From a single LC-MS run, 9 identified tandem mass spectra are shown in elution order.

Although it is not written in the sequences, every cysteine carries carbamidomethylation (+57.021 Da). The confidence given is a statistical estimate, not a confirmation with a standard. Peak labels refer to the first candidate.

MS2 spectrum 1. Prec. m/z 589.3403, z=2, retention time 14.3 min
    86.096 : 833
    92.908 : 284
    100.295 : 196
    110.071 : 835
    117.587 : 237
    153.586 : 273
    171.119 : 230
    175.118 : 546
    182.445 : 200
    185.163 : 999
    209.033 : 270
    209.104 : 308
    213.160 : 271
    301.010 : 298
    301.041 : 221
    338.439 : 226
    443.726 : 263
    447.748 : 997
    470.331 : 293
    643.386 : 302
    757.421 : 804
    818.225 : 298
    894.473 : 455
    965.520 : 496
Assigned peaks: 86.10 imm(L/I); 110.07 imm(H); 175.12 y(1); 185.16 a(2); 209.10 int(AH); 213.16 b(2); 447.75 y(7) 2+; 643.39 y(5); 757.42 y(6); 894.47 y(7); 965.52 y(8)
Top candidate: VIAHNQQIVR, firm
Chemical formula: C51H88N18O14
Matched intensity: 68%

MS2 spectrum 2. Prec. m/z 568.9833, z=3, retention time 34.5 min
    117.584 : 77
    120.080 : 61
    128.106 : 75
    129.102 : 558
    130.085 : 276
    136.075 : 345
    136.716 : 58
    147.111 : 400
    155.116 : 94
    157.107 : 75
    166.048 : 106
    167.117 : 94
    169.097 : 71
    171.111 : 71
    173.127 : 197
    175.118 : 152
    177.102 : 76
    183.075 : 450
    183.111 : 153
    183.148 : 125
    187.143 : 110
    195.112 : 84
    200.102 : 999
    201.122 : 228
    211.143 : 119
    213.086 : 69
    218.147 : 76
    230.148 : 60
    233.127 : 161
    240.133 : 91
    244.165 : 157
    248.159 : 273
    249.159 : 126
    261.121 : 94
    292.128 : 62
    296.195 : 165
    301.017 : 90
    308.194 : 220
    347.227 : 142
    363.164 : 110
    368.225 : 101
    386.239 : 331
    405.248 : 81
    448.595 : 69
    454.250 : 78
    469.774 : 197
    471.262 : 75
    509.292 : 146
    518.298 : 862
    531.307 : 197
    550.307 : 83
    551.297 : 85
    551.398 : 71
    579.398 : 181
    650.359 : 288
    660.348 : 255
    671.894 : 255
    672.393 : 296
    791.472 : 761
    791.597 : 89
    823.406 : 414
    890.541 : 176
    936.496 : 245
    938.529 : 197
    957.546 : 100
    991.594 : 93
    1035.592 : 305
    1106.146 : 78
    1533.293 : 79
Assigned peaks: 129.10 y(1)-H2O; 130.09 y(1)-NH3; 136.08 imm(Y); 147.11 y(1); 167.12 int(PP-CO); 169.10 int(PA); 183.08 b(2)-NH3; 183.15 int(PL-CO); 195.11 int(PP); 200.10 b(2); 201.12 y(2)-NH3; 211.14 int(PL); 218.15 y(2); 233.13 int(YP-CO); 240.13 int(PAA); 249.16 y(5)-NH3 2+; 261.12 int(YP); 292.13 int(QY); 308.19 int(PPL); 363.16 b(3); 368.23 y(4)-H2O; 386.24 y(4); 405.25 int(PPLP); 469.77 y(10) 2+; 518.30 y(11) 2+; 660.35 b(13) 2+; 671.89 y(14) 2+; 672.39 y(14) 2+ iso1; 938.53 y(10); 1035.59 y(11)
Top candidate: AQYPPLPPGAQAKPAAK, good
Chemical formula: C79H125N21O21
Matched intensity: 58%

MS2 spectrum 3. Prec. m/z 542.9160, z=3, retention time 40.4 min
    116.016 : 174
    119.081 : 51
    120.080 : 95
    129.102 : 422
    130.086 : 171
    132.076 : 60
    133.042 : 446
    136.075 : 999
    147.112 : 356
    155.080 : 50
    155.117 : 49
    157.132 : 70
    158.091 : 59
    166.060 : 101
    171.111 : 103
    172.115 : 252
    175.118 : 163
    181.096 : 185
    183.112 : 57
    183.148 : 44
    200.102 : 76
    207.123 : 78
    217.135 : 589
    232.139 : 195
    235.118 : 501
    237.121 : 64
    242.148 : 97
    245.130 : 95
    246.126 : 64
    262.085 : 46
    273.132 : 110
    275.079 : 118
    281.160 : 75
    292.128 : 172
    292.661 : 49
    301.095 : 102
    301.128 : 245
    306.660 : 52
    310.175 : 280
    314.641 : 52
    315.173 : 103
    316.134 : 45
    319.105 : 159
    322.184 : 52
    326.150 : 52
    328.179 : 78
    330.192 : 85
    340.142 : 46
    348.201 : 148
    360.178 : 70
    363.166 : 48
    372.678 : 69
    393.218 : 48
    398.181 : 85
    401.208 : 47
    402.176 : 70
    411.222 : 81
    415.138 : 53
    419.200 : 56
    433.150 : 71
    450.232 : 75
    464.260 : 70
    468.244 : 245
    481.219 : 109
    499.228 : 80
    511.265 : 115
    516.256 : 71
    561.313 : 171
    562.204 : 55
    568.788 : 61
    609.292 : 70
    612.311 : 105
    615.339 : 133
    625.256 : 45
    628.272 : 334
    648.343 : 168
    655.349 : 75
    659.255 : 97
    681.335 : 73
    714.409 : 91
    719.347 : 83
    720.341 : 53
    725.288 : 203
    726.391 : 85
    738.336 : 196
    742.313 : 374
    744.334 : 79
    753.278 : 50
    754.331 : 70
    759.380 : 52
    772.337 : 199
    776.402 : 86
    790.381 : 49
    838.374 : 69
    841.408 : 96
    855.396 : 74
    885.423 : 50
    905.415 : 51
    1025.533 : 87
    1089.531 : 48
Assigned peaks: 129.10 y(1)-H2O; 130.09 y(1)-NH3; 133.04 imm(C(cam)); 136.08 imm(Y); 147.11 y(1); 183.15 a(2); 301.10 int(CGT-H2O); 306.66 b(5) 2+; 310.18 y(2); 314.64 y(5) 2+; 319.11 int(CGT); 330.19 b(3)-H2O; 348.20 b(3); 398.18 int(PHY); 402.18 int(HYT); 411.22 y(3); 419.20 y(7)-H2O 2+; 433.15 int(NCGT); 450.23 y(4)-H2O; 468.24 y(4); 499.23 int(PHYT); 511.27 b(4); 562.20 int(HYTC); 612.31 b(5); 628.27 y(5); 659.26 int(PHYTC); 725.29 y(6)-NH3; 742.31 y(6); 754.33 b(6)-H2O; 772.34 b(6); 838.37 y(7)-NH3; 855.40 y(7); 885.42 b(7)
Top candidate: LPHYTCLNCGTYK, firm
Chemical formula: C71H107N19O21S2
Matched intensity: 46%

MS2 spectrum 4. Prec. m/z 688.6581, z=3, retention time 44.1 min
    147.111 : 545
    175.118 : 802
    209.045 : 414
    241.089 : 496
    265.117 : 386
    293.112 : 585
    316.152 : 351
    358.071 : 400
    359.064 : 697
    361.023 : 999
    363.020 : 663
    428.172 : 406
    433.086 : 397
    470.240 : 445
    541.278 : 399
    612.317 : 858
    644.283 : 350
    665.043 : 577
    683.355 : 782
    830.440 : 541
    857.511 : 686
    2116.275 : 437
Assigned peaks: 175.12 y(1); 265.12 a(2); 293.11 b(2); 470.24 y(4); 541.28 y(5); 612.32 y(6); 683.36 y(7)
Top candidate: YEVTNHQYAQFAAATGHR, good
Chemical formula: C91H130N28O28
Matched intensity: 35%

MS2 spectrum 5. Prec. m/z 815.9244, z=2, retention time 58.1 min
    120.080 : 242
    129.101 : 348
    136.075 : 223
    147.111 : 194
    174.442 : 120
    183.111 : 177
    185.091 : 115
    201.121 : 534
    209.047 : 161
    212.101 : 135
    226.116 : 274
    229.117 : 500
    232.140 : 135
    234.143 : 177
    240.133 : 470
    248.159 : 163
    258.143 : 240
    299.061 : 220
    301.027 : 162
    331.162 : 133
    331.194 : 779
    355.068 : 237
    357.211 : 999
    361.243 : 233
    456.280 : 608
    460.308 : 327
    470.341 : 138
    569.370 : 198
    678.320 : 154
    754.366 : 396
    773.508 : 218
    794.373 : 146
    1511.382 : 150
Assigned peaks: 129.10 y(1)-H2O; 147.11 y(1); 201.12 a(2); 229.12 b(2); 234.14 y(2); 331.19 y(3)
Top candidate: EVVGGVCINTGTIPSK, good
Chemical formula: C69H119N19O24S
Matched intensity: 27%

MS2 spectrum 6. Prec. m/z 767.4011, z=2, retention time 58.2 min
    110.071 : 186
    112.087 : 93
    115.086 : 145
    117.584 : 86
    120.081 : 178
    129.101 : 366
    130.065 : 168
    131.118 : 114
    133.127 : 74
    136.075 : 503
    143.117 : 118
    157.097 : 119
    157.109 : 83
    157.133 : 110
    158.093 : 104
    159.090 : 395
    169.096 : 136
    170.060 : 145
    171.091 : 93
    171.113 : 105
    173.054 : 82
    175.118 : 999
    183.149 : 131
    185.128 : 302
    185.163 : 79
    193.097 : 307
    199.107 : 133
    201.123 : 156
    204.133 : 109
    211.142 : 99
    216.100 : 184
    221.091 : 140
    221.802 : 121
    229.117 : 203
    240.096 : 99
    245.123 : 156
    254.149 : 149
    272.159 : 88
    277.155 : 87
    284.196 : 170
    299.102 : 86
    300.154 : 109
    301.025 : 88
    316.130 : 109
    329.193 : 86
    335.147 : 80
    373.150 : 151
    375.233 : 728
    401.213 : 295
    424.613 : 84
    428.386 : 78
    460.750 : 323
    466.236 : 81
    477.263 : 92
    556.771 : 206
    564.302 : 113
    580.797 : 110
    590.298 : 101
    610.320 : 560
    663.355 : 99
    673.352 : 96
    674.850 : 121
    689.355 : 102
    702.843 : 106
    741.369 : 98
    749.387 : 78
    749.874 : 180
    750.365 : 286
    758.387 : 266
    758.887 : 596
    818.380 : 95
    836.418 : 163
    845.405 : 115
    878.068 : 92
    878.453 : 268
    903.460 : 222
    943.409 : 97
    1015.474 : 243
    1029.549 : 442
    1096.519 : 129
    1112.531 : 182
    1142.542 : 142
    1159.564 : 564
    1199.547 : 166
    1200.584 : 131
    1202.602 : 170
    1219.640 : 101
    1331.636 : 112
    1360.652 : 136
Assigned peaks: 112.09 imm(R-NH3); 136.08 imm(Y); 157.11 y(1)-H2O; 158.09 a(2); 175.12 y(1); 245.12 y(2)-NH3; 375.23 y(3); 466.24 b(8) 2+; 758.39 precursor-H2O 2+; 758.89 precursor-NH3 2+; 818.38 b(7); 1029.55 y(9); 1142.54 b(10)-NH3; 1159.56 b(10)
Top candidate: QGYRPSELLDLSR, good
Chemical formula: C66H108N20O22
Matched intensity: 30%

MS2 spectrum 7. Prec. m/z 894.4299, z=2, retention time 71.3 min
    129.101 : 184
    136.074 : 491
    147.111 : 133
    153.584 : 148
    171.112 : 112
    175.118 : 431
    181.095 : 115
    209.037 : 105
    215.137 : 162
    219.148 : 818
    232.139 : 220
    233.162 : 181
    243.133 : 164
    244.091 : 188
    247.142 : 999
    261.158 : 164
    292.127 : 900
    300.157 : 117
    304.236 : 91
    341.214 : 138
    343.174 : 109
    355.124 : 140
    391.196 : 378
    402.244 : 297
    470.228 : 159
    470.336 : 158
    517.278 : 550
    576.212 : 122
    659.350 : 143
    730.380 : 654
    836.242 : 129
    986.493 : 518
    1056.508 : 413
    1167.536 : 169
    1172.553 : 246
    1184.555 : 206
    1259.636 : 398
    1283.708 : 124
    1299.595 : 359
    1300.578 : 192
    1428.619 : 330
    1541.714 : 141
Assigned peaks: 136.07 imm(Y); 171.11 int(GL); 175.12 y(1); 215.14 int(LE-CO); 219.15 a(2); 232.14 y(2); 233.16 int(FL-CO); 243.13 int(LE); 244.09 int(DQ); 247.14 b(2); 261.16 int(FL); 402.24 y(4); 659.35 y(6); 730.38 y(7); 1056.51 y(9); 1167.54 y(10)-NH3; 1184.56 y(10); 1299.60 y(11); 1428.62 y(12); 1541.71 y(13)
Top candidate: VFLEDQYYAQEGLGR, firm
Chemical formula: C81H118N20O26
Matched intensity: 56%
Probable second peptide in the scan: YQVLLGEPGVTDPAAMK/2 at m/z 894.96, with 147.11 y(1); 292.13 b(2); 391.20 b(3); 517.28 y(5); 986.49 y(10); 1172.55 y(12)

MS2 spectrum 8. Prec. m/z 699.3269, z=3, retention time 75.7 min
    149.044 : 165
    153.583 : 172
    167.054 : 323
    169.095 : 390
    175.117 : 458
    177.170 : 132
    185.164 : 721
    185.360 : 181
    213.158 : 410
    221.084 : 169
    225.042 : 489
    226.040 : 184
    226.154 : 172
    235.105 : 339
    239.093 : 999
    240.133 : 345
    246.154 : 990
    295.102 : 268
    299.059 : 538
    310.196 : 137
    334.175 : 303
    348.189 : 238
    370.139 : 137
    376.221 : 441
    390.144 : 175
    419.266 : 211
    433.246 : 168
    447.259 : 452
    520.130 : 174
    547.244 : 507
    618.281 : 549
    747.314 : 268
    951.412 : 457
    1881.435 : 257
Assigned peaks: 169.10 int(PA); 175.12 y(1); 185.16 a(2); 213.16 b(2); 235.11 int(YA); 240.13 int(PAA); 246.15 y(2); 334.18 int(YAV); 348.19 int(IYA); 376.22 b(3); 419.27 a(4); 447.26 b(4); 547.24 y(5); 618.28 y(6); 747.31 y(7); 951.41 y(9)
Top candidate: VIYAVPAAGGMDGFEAGEDAR, good
Chemical formula: C91H138N24O31S
Matched intensity: 59%

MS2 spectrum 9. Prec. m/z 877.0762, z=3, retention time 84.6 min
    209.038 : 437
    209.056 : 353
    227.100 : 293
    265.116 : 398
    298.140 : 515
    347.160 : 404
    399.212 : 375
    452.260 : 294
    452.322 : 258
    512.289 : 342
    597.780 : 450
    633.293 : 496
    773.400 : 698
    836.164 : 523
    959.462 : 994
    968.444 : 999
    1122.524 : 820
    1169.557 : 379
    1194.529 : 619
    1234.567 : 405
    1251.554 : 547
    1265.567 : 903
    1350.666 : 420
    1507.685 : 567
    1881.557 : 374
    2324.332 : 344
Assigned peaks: 227.10 int(EP); 265.12 a(2); 298.14 int(PEA); 399.21 y(3); 512.29 y(4); 597.78 b(9) 2+; 633.29 b(10) 2+; 773.40 y(6); 959.46 y(8); 968.44 b(7); 1122.52 y(9); 1194.53 b(9); 1234.57 y(10)-NH3; 1251.55 y(10); 1265.57 b(10); 1507.69 b(12)
Top candidate: YENYRIEPEAIEYGENFISHR, good
Chemical formula: C118H169N31O38
Matched intensity: 71%

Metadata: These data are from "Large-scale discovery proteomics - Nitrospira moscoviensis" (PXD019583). In terms of species, the sample is from Nitrospira moscoviensis. The sample: run type: fraction series; strain: M-1; genome: NZ_CP011801.1; material: cells; medium: NOB mineral salts medium with nitrite; setting: membrane bioreactor, steady state; extract: soluble protein fraction, high pH reversed-phase fractionated; fraction: high pH fraction 4. Digestion was done with trypsin. Acquired on Q Exactive.